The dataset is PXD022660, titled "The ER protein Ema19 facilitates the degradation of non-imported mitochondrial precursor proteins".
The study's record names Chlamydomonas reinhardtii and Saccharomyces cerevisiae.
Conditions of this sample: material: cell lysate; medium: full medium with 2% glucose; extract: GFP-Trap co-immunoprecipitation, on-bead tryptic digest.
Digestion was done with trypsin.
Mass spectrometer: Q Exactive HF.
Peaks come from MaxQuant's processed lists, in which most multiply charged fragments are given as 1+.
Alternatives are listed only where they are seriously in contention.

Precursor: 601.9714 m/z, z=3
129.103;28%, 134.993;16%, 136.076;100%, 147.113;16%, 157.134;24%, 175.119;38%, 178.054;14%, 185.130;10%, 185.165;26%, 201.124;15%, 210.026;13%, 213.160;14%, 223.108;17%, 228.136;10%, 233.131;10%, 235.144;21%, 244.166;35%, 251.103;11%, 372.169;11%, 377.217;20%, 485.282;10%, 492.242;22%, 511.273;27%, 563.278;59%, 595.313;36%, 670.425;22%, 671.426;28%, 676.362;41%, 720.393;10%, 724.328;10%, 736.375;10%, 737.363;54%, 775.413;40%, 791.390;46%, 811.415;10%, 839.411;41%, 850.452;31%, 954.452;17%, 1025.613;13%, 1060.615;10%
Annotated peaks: Imm-Y 136.08 | y5+ 563.28 | b6+ 737.36 | y7+ 791.39 | y6+ 676.36 | y1+ 175.12 | b7+ 850.45 | b4+ 511.27 | int. IA-CO 157.13 | y4+ 492.24 | y3+ 377.22 | y8+ 954.45 | int. IA 185.13
Match: HIM[Oxidation]LPELYDIADTTR
Match confidence: 0.98
Modified residues: oxidation on M3; Formula: C79H126N20O26S; Calculated monoisotopic mass: 1802.8873 Da; Precursor mass error: +2.8 ppm; Share of listed intensity explained: 49%; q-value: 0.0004; Taxon: Saccharomyces cerevisiae; Observed mass: 1802.892 Da; Residues the ladder does not order: H1-L4, P5-E6